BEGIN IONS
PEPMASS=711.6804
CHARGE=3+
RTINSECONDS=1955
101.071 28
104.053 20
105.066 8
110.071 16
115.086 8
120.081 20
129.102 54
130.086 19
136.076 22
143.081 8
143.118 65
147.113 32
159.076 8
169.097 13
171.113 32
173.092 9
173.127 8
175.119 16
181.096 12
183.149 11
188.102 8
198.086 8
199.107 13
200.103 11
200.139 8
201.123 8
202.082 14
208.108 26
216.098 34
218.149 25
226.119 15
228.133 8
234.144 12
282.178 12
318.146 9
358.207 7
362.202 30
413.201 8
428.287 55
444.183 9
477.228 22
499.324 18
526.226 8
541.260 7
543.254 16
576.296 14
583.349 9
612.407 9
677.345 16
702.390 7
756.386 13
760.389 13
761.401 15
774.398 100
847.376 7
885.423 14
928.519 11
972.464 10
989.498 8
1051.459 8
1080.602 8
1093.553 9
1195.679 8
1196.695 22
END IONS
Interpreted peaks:
101.071: Q immonium
104.053: M immonium
110.071: H immonium
129.102: y(1)-H2O
130.086: y(1)-NH3
143.118: a(2)
147.113: y(1)
159.076: internal AS
171.113: b(2)
173.092: y(4)-NH3(2+)
173.127: internal TV-CO
181.096: internal PT-H2O
188.102: internal SQ-CO
198.086: internal SQ-H2O
199.107: internal PT
201.123: internal TV
216.098: internal SQ
226.119: internal QP
234.144: y(2)
318.146: b(3)
362.202: y(4)
413.201: internal PTVD
477.228: y(5)
541.260: internal PTVDGA
576.296: y(6)
677.345: y(7)
756.386: y(8)-H2O
774.398: y(8)
885.423: y(9)-NH3
972.464: b(9)
989.498: y(10)
Peptide call: GLM(+15.99)TTIHAMTASQPTVDGASK 0.80; else GLMTTIHAM(+15.99)TASQPTVDGASK 0.20
The site of the modification is ambiguous.

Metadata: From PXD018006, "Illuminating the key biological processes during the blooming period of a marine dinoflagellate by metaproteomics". The biological material was derived from Prorocentrum donghaiense. Digest: trypsin. Fragmentation by HCD; spectra measured on Q Exactive HF.